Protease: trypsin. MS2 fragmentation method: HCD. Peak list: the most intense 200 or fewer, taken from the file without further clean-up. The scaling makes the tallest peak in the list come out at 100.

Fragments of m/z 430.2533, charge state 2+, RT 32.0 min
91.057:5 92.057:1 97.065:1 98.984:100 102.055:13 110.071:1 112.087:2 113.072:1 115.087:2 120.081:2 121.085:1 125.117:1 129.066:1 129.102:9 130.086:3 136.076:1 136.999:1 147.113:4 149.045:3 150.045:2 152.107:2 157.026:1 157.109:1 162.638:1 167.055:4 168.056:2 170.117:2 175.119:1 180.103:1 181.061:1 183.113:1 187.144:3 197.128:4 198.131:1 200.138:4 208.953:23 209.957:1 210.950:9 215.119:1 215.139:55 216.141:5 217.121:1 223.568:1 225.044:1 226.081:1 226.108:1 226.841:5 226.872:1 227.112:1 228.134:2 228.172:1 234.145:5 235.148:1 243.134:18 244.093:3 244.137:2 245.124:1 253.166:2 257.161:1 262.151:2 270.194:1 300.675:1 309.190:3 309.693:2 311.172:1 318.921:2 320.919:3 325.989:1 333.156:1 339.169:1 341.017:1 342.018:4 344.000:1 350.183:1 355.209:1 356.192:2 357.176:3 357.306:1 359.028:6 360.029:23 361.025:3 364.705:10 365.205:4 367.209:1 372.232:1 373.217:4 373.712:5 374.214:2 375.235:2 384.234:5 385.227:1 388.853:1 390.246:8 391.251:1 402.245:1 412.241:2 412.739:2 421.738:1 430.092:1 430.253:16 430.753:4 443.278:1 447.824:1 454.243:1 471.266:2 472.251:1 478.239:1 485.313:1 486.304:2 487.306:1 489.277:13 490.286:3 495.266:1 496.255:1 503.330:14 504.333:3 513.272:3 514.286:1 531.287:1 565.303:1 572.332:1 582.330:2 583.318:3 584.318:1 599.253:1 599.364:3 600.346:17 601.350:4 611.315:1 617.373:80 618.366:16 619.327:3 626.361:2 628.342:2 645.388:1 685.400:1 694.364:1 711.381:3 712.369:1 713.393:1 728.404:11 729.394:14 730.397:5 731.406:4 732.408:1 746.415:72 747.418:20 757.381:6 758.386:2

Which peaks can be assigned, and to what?
147.113	y1 +K
234.145	y2 +S
390.246	y3 +R
503.330	y4 +L
617.373	y5 +N
309.190	y5(2+)
746.415	y6 +E
373.712	y6(2+)
243.134	b2 +LE
357.176	b3 +N
626.361	b5 +LR
713.393	b6 +S
129.102	y1-H2O
130.086	y1-NH3
217.121	y2-NH3
372.232	y3-H2O
373.217	y3-NH3
486.304	y4-NH3
599.364	y5-H2O
600.346	y5-NH3
300.675	y5-NH3(2+)
728.404	y6-H2O
729.394	y6-NH3
364.705	y6-H2O(2+)
339.169	b3-H2O
215.139	a2
685.400	a6
421.738	precursor-NH3(2+)
430.253	precursor(2+)
200.138	int. NL-CO
226.081	int. EN-H2O
228.134	int. NL
244.093	int. EN
270.194	int. LR
384.234	int. NLR
471.266	int. NLRS
102.055	imm E
112.087	imm R-NH3
216.141	a2 isotope
235.148	y2 isotope
244.137	b2 isotope
309.693	y5(2+) isotope
365.205	y6-H2O(2+) isotope
374.214	y6(2+) isotope
391.251	y3 isotope
430.753	precursor(2+) isotope
487.306	y4-NH3 isotope
504.333	y4 isotope
601.350	y5-NH3 isotope
730.397	y6-NH3 isotope
731.406	y6-NH3 2nd isotope
732.408	y6-NH3 3rd isotope
747.418	y6 isotope

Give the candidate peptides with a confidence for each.
LENLRSK
Confidence: very high